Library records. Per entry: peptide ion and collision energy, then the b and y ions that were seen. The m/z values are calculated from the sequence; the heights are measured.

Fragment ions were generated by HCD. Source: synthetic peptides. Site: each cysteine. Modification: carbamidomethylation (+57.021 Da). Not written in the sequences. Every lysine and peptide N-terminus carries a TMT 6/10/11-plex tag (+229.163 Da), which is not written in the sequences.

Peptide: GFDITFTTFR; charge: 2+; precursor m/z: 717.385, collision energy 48
[175.119, 0.37] = y1
[287.192, 0.18] = b1
[322.187, 0.09] = y2
[423.235, 0.04] = y3
[434.260, 0.10] = b2
[524.283, 0.03] = y4
[549.287, 1.00] = b3
[662.371, 0.22] = b4
[671.351, 0.02] = y5
[763.419, 0.17] = b5
[772.399, 0.02] = y6
[885.483, 0.08] = y7
[910.487, 0.03] = b6

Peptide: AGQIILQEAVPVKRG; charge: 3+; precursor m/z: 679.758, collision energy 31
[393.263, 0.33] = y5 2+
[478.316, 0.67] = y7 2+
[599.371, 0.67] = b4
[712.456, 1.00] = b5
[785.519, 1.00] = y5
[825.540, 0.33] = b6

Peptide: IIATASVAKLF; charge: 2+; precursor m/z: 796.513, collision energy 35
[343.254, 1.00] = b1
[456.338, 0.54] = b2
[527.375, 0.38] = b3
[533.329, 0.02] = y8 2+
[628.423, 0.23] = b4
[636.428, 0.19] = y3
[657.431, 0.73] = b9 2+
[699.460, 0.21] = b5
[707.465, 0.28] = y4
[713.974, 0.39] = b10 2+
[786.492, 0.21] = b6
[806.534, 0.10] = y5
[885.561, 0.10] = b7
[893.566, 0.20] = y6
[956.598, 0.11] = b8
[964.603, 0.18] = y7
[1065.651, 0.22] = y8
[1136.688, 0.28] = y9
[1249.772, 0.34] = y10

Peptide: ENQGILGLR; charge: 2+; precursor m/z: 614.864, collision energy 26
[175.119, 1.00] = y1
[288.203, 0.06] = y2
[359.213, 0.50] = b1
[458.309, 0.14] = y4
[473.256, 0.16] = b2
[571.393, 0.06] = y5
[601.314, 0.20] = b3
[628.414, 0.20] = y6
[658.336, 0.29] = b4
[756.473, 0.11] = y7
[771.420, 0.70] = b5
[870.516, 0.53] = y8
[884.504, 0.62] = b6
[941.525, 0.54] = b7
[1054.609, 0.57] = b8

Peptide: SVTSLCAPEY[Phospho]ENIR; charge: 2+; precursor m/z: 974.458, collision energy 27
[175.119, 0.56] = y1
[288.203, 0.12] = y2
[317.202, 0.43] = b1
[402.246, 0.21] = y3
[416.271, 0.58] = b2
[517.318, 0.55] = b3
[604.350, 0.40] = b4
[717.434, 0.67] = b5
[774.318, 0.30] = y5
[877.465, 0.69] = b6
[948.502, 1.00] = b7
[1000.414, 0.87] = y7
[1071.451, 0.37] = y8
[1174.598, 0.22] = b9
[1231.481, 0.35] = y9
[1431.597, 0.21] = y11
[1532.645, 0.21] = y12

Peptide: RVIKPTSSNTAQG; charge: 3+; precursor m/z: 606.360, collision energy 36
[193.639, 0.02] = b1 2+
[204.098, 0.36] = y2
[275.135, 0.06] = y3
[386.271, 0.03] = b1
[478.344, 0.22] = b4 2+
[577.395, 0.02] = b6 2+
[598.424, 0.03] = b3
[620.911, 0.07] = b7 2+
[664.427, 0.14] = b8 2+
[721.448, 1.00] = b9 2+
[771.972, 0.86] = b10 2+
[807.491, 0.63] = b11 2+
[955.682, 0.01] = b4

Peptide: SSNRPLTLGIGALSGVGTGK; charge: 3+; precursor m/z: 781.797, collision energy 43
[317.202, 0.10] = b1
[337.693, 0.06] = b4 2+
[376.276, 0.25] = y1
[404.234, 0.08] = b2
[433.297, 0.56] = y2
[442.761, 0.04] = b6 2+
[493.285, 0.08] = b7 2+
[518.277, 0.12] = b3
[534.345, 0.28] = y3
[549.827, 0.06] = b8 2+
[578.338, 0.52] = b9 2+
[591.366, 1.00] = y4
[634.880, 0.21] = b10 2+
[663.391, 0.94] = b11 2+
[674.378, 0.12] = b4
[690.435, 0.15] = y5
[698.909, 0.54] = b12 2+
[747.456, 0.32] = y6
[755.451, 0.20] = b13 2+
[798.967, 0.15] = b14 2+
[827.478, 0.11] = b15 2+
[834.488, 0.45] = y7
[835.506, 0.14] = y16 2+
[877.012, 0.04] = b16 2+
[947.572, 0.11] = y8
[985.563, 0.04] = b7
[1075.631, 0.08] = y10
[1098.647, 0.04] = b8
[1155.668, 0.12] = b9
[1245.736, 0.05] = y12
[1325.774, 0.10] = b11
[1396.811, 0.07] = b12

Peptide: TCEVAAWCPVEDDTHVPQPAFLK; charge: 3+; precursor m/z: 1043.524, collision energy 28
[331.218, 0.01] = b1
[376.276, 0.06] = y1
[489.360, 0.03] = y2
[515.318, 0.04] = y7 2+
[564.853, 0.02] = y8 2+
[620.291, 0.02] = b3
[633.382, 0.04] = y9 2+
[636.428, 0.03] = y3
[683.906, 0.05] = y10 2+
[707.465, 0.01] = y4
[719.360, 0.03] = b4
[741.419, 0.01] = y11 2+
[790.397, 0.04] = b5
[798.933, 0.01] = y12 2+
[804.518, 0.18] = y5
[861.434, 0.07] = b6
[863.454, 0.01] = y13 2+
[961.515, 0.03] = y15 2+
[1000.938, 0.54] = b15 2+
[1029.629, 1.00] = y7
[1047.513, 0.09] = b7
[1050.472, 0.65] = b16 2+
[1128.698, 0.08] = y8
[1163.027, 0.04] = b18 2+
[1207.544, 0.11] = b8
[1377.149, 0.02] = b22 2+
[1403.665, 0.03] = b10
[1762.761, 0.01] = b13
[1863.809, 0.01] = b14

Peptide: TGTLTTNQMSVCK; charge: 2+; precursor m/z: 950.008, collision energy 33
[331.218, 0.43] = b1
[376.276, 0.71] = y1
[388.239, 0.29] = b2
[489.287, 0.57] = b3
[536.306, 1.00] = y2
[602.371, 0.71] = b4
[635.375, 0.29] = y3
[703.419, 0.29] = b5
[722.407, 0.43] = y4
[804.466, 0.29] = b6
[853.447, 0.57] = y5
[1046.568, 0.43] = b8
[1177.608, 0.29] = b9
[1196.596, 0.57] = y8
[1297.644, 0.43] = y9
[1363.709, 0.29] = b11

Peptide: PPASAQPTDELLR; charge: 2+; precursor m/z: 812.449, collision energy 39
[175.119, 0.60] = y1
[288.203, 0.07] = y2
[327.223, 0.07] = b1
[401.287, 0.25] = y3
[495.313, 0.14] = b3
[530.330, 1.00] = y4
[582.345, 0.19] = b4
[645.357, 0.06] = y5
[653.382, 0.24] = b5
[781.441, 0.72] = b6
[843.457, 0.19] = y7
[971.516, 0.03] = y8
[1042.553, 0.08] = y9
[1094.568, 0.17] = b9
[1129.585, 0.09] = y10
[1200.622, 0.05] = y11
[1223.611, 0.08] = b10
[1297.675, 0.27] = y12